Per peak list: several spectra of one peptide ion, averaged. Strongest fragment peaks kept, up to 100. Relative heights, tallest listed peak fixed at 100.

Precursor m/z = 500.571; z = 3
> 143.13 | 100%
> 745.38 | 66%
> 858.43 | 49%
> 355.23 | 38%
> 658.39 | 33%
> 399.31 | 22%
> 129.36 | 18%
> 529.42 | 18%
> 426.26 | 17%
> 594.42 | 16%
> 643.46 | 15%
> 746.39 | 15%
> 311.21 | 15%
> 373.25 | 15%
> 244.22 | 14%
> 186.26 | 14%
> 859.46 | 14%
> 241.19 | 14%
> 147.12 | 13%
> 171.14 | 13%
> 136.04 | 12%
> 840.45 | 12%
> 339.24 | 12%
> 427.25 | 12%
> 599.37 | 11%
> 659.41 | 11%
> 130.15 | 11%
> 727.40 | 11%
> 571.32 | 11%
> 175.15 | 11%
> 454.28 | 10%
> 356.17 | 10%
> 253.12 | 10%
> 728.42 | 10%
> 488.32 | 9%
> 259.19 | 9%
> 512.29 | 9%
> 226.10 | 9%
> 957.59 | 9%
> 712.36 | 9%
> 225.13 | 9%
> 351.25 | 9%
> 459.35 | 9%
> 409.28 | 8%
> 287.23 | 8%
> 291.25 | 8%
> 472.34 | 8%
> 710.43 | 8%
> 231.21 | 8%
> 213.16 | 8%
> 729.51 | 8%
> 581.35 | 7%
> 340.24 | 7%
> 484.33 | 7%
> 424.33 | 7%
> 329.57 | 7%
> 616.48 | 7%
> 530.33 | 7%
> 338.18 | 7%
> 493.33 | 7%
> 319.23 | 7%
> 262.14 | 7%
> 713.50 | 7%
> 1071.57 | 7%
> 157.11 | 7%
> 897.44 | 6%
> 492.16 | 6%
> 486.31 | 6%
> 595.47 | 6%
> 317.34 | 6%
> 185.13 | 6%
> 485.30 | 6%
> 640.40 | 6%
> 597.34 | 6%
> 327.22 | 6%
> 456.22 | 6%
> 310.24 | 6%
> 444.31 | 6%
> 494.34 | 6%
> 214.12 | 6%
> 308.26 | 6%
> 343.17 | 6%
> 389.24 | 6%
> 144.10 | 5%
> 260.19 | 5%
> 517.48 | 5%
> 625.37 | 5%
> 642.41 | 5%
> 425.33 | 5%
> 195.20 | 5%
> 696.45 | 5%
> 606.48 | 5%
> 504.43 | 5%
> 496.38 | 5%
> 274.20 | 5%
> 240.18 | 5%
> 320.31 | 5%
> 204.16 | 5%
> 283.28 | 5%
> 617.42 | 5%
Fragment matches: 143.13: a2, 745.38: y7, 858.43: y8, 658.39: y6, 399.31: y3, 746.39: y7 M+1, 373.25: y7^2, 244.22: y2-H2O, 859.46: y8 M+1, 147.12: y1, 171.14: b2, 840.45: y8-H2O, 659.41: y6 M+1, 571.32: y5, 957.59: y9, 262.14: y2, 1071.57: y10, 625.37: b6-NH3, 642.41: b6
Peptide call: GIEENVLSSGDHDK
Assignment confidence: 99%
PTMs: none
Matched intensity: 38%
Cleavages seen: 10 of 13
Residues whose order the peaks leave open: G1-I2, G10-D11

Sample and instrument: Source organism: Zea mays. Fragmentation mode: HCD. Fragment m/z values are accurate only to about 0.5.